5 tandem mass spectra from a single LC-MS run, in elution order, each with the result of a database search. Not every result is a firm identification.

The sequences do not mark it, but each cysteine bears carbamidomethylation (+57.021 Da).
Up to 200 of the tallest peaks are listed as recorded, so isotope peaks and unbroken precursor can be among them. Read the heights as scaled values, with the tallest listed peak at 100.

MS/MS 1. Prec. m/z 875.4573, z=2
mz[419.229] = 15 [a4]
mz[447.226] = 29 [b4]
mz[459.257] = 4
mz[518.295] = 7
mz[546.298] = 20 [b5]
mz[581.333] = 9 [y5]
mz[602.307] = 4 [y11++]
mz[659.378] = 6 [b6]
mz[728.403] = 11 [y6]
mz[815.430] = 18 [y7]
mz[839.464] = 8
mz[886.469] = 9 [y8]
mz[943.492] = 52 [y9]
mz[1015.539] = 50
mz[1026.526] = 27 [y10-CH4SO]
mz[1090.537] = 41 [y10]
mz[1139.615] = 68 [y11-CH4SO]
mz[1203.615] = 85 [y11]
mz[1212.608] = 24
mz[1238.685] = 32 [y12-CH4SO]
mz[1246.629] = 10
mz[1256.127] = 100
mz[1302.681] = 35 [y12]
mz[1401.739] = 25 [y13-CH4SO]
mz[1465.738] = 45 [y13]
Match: SPVYVLM[Oxidation]GASFGYTLK at M+1 (0.99)
Order taken from the database: S1-V3, G12-K16

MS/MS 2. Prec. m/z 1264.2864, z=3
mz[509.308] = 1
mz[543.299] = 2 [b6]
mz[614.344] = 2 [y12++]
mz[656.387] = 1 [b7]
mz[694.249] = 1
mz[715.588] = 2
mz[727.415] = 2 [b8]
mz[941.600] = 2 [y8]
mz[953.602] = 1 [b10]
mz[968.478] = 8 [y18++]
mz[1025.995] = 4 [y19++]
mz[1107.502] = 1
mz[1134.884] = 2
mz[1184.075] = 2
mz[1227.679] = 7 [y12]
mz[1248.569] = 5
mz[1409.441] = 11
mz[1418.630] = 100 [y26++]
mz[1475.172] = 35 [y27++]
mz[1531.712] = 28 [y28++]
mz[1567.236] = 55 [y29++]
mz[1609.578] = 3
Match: LFAGPGIALLPEDEAEDDYAETEDGGGDSIRPVTIR at M+2 (0.90)
Order taken from the database: L1-G6, P11-D17, Y19-D24, G25-D28, S29-R36

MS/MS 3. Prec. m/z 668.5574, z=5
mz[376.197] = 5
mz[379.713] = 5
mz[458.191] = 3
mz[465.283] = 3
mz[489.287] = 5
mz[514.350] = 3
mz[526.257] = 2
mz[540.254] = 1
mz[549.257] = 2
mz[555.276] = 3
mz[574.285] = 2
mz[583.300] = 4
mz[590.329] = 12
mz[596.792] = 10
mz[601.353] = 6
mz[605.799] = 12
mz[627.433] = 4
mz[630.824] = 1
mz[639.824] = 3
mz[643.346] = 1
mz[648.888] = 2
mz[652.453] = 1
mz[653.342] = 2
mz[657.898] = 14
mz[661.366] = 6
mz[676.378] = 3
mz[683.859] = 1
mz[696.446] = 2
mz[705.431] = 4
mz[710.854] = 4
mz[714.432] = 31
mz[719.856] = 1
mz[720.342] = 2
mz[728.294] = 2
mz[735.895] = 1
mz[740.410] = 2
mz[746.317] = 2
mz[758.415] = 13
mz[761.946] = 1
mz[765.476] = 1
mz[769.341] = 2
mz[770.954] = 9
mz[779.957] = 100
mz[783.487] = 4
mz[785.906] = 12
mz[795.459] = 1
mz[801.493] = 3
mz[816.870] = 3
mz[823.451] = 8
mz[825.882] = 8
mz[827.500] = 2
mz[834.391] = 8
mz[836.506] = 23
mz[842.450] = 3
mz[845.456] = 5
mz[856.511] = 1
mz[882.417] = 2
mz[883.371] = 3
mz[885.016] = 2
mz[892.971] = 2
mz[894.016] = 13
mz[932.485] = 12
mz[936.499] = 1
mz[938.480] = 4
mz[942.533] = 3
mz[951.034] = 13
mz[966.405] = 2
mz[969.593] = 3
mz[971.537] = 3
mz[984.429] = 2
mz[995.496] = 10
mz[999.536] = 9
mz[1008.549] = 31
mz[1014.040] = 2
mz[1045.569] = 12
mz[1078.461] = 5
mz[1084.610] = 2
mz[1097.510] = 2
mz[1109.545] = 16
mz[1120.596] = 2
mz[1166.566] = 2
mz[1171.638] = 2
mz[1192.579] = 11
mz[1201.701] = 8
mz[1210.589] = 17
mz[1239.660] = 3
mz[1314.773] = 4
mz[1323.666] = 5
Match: no peptide assigned

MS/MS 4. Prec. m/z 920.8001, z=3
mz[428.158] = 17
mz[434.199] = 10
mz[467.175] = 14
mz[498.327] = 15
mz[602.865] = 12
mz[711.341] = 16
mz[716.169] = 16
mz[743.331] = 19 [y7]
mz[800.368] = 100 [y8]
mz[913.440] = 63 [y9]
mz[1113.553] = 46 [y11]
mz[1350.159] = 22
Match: VAITNGYELENDTLLSILGSYSSSGR at M+1 (0.55)

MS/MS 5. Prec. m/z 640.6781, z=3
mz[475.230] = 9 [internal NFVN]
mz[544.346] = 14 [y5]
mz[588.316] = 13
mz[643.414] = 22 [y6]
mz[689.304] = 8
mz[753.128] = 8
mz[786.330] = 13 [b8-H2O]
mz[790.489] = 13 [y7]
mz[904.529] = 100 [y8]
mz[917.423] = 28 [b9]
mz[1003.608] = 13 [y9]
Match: DLSDATSNLVNFVNIVAK (0.90)
Order taken from the database: D1-L9, N14-K18

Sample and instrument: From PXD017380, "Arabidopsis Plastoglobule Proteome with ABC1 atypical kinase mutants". Organism of origin: Arabidopsis thaliana. The peptides come from proteins digested with trypsin. Run on Q Exactive.